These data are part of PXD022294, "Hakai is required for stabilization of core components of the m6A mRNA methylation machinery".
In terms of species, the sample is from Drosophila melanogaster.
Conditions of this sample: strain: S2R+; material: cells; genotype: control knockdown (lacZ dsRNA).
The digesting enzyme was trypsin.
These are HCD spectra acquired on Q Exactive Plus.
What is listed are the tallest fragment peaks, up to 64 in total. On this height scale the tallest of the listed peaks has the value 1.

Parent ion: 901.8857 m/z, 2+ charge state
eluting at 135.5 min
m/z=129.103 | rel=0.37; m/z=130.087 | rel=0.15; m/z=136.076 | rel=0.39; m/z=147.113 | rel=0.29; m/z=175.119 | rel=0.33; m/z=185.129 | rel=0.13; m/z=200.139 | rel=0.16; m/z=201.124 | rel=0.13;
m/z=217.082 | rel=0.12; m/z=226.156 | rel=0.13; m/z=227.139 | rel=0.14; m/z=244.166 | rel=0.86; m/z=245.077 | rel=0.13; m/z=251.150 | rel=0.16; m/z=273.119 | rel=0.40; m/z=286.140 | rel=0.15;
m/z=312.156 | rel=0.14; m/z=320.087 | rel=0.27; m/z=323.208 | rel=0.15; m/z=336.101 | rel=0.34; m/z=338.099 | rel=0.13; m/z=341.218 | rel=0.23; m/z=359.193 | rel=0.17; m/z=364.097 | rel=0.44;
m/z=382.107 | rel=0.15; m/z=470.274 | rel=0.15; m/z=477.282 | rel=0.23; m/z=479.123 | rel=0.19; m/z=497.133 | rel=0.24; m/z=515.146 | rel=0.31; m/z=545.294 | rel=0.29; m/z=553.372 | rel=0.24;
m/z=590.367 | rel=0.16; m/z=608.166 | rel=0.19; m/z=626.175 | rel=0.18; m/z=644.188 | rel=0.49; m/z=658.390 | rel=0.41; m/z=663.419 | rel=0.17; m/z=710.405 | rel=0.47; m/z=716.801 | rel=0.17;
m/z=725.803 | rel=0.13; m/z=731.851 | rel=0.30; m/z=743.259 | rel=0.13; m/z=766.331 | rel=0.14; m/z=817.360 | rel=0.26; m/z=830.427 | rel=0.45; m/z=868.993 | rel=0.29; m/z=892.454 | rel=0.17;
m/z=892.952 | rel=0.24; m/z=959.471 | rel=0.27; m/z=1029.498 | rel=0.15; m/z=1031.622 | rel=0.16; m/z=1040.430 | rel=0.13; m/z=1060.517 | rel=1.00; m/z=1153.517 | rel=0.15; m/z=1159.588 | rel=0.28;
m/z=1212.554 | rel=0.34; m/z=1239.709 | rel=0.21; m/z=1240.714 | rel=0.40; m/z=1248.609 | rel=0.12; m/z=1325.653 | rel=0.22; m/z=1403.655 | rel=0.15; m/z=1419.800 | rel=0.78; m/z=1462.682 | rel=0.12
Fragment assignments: 147.113: y1 | 244.166: y2 | 359.193: y3 | 545.294: y5 | 830.427: y8 | 959.471: y9 | 1060.517: y10 | 1159.588: y11 | 1403.655: y13 | 515.146: b3 | 644.188: b4 | 743.259: b5 | 129.103: y1-H2O | 130.087: y1-NH3 | 226.156: y2-H2O | 227.139: y2-NH3 | 382.107: b2-H2O | 497.133: b3-H2O | 626.175: b4-H2O | 286.140: GEV internal | 312.156: VDP internal
Best candidate: (+42.01)-EC(+125.05)DEVTEGEVSVDPK
Confidence: 80%
Observed mass: 1801.757 Da